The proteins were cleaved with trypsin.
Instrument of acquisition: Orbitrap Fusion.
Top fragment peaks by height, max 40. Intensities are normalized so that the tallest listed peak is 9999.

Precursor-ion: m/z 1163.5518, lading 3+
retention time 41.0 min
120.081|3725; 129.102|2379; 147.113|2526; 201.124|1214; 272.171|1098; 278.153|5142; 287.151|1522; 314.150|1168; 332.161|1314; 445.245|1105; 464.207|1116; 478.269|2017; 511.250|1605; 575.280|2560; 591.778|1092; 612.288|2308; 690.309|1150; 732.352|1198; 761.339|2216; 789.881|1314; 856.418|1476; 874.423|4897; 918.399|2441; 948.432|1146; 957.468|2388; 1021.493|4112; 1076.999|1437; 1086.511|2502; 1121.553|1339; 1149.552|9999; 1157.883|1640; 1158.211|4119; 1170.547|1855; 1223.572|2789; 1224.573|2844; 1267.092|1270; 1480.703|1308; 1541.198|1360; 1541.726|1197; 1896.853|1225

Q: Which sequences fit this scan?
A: FRC[Carbamidomethyl]PEALFQPSFLGMEANGIHETTYNSIMK 0.99

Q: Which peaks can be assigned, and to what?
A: 120.081: Imm-F, 129.102: y1-H2O, 147.113: y1, 201.124: internal-SI, 278.153: y2, 287.151: b2-NH3, 314.150: internal-PSF-H2O, 332.161: internal-PSF, 445.245: internal-PSFL, 464.207: b3, 478.269: y4, 511.250: b8 2+, 575.280: b9 2+, 612.288: y10 2+, 690.309: b5, 761.339: b6, 789.881: y14 2+, 856.418: y7, 874.423: b7, 948.432: y17 2+, 957.468: y8, 1021.493: b8, 1076.999: b19 2+, 1086.511: y9, 1121.553: a9, 1149.552: b9, 1157.883: parent-NH3 3+, 1158.211: parent-NH3 3+ 13C, 1170.547: y21 2+, 1223.572: y10, 1224.573: y10 13C, 1480.703: b12, 1541.198: b27-NH3 2+

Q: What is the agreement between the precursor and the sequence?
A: theoretical_mz=1163.5527; error=-0.8 ppm.

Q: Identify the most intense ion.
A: m/z 1149.552 represents b9, namely the first 9 residues (FRCPEALFQ), charge 1+.

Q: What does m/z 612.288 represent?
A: m/z 612.288 = y10 2+; the last 10 residues (HETTYNSIMK), charge 2+.

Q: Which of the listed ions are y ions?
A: y1, y2, y4, y7, y8, y9, y10, y14, y17 and y21.